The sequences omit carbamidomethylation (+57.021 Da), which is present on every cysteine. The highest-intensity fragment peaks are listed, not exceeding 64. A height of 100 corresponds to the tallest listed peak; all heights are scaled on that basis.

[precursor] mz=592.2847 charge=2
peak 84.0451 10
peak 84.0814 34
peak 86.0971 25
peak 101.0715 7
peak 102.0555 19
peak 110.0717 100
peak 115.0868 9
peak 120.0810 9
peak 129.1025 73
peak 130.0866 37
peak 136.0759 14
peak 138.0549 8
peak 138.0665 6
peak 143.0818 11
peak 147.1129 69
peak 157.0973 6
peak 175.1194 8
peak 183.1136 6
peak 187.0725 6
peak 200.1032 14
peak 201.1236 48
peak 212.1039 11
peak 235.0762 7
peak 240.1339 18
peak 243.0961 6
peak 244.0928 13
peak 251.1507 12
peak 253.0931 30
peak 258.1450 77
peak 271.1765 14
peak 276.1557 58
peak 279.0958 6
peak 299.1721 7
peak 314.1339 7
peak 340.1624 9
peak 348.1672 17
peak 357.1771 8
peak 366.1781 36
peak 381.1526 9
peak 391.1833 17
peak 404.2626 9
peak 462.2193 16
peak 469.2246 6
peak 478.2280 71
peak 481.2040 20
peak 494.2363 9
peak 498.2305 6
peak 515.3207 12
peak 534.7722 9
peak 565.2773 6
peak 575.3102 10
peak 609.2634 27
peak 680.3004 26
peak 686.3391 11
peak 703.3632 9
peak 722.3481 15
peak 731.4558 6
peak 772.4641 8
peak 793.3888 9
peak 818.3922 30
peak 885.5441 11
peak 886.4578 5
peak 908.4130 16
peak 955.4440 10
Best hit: DLHDQLADEK
Assignment confidence: secure, 99%
PTMs: none; Monoisotopic mass: 1182.5517 Da; Explained intensity: 79%; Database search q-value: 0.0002; Protein match: Myosin-2 (myo-2, P12845); Location: 1133-1142; Order taken from the database: none
Fragment ions:
peak 84.0451 10 immonium E-18
peak 84.0814 34 immonium K-17
peak 86.0971 25 immonium L/I
peak 101.0715 7 immonium Q
peak 102.0555 19 immonium E
peak 110.0717 100 immonium H
peak 115.0868 9 unassigned
peak 120.0810 9 unassigned
peak 129.1025 73 y1-18
peak 130.0866 37 y1-17
peak 136.0759 14 unassigned
peak 138.0549 8 unassigned
peak 138.0665 6 unassigned
peak 143.0818 11 unassigned
peak 147.1129 69 y1
peak 157.0973 6 unassigned
peak 175.1194 8 unassigned
peak 183.1136 6 unassigned
peak 187.0725 6 internal AD
peak 200.1032 14 unassigned
peak 201.1236 48 a2
peak 212.1039 11 unassigned
peak 235.0762 7 unassigned
peak 240.1339 18 unassigned
peak 243.0961 6 unassigned
peak 244.0928 13 internal DQ
peak 251.1507 12 internal LH
peak 253.0931 30 internal HD
peak 258.1450 77 y2-18
peak 271.1765 14 unassigned
peak 276.1557 58 y2
peak 279.0958 6 unassigned
peak 299.1721 7 unassigned
peak 314.1339 7 unassigned
peak 340.1624 9 unassigned
peak 348.1672 17 b3-18
peak 357.1771 8 internal DQL
peak 366.1781 36 b3
peak 381.1526 9 internal HDQ
peak 391.1833 17 y3
peak 404.2626 9 unassigned
peak 462.2193 16 y4
peak 469.2246 6 y8-18^2
peak 478.2280 71 y8^2
peak 481.2040 20 b4
peak 494.2363 9 internal LHDQ
peak 498.2305 6 unassigned
peak 515.3207 12 unassigned
peak 534.7722 9 y9^2
peak 565.2773 6 unassigned
peak 575.3102 10 y5
peak 609.2634 27 b5
peak 680.3004 26 unassigned
peak 686.3391 11 y6-17
peak 703.3632 9 y6
peak 722.3481 15 b6
peak 731.4558 6 unassigned
peak 772.4641 8 unassigned
peak 793.3888 9 b7
peak 818.3922 30 y7
peak 885.5441 11 unassigned
peak 886.4578 5 unassigned
peak 908.4130 16 b8
peak 955.4440 10 y8

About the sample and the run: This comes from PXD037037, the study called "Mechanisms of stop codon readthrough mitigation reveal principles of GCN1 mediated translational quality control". The study's record names Caenorhabditis elegans and Homo sapiens. Proteins were proteolysed with trypsin. How were the spectra acquired? On Q Exactive HF, using HCD.